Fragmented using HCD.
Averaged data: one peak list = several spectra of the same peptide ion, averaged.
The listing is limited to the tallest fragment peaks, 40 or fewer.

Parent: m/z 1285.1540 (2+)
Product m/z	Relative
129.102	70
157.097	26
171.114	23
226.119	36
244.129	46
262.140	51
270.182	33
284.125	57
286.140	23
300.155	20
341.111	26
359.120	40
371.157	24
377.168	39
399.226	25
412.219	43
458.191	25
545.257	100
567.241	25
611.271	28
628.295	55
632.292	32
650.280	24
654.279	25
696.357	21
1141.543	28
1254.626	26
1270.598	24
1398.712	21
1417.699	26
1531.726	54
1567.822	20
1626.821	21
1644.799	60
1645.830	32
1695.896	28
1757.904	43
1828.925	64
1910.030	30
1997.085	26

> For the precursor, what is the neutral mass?
2568.293 Da; that is (m/z − 1.00728) times 2.

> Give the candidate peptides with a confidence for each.
LGVENDIALLNYLSSVTLSPADKD with a sodium ion in place of a proton (+21.982 Da); the site is not settled, 99%

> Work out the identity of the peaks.
- y2, 284.125
- y5, 567.241
- y6, 654.279
- y11, 1141.543
- y12, 1254.626
- y13, 1417.699
- y14, 1531.726
- y15, 1644.799
- y16, 1757.904
- y17, 1828.925
- b2, 171.114
- b3, 270.182
- b4, 399.226
- b6, 628.295
- y15-18, 1626.821
- b6-17, 611.271
- GV-28 internal, 129.102
- GV internal, 157.097
- DK internal, 244.129
- GVE internal, 286.140
- DIA internal, 300.155
- END-18 internal, 341.111
- END internal, 359.120
- SPAD internal, 371.157
- PADK internal, 412.219
- VEND internal, 458.191

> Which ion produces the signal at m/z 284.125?
That's y2 at m/z 284.125, in other words the last 2 residues (KD), charge 1+.

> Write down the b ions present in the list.
b2, b3, b4 and b6.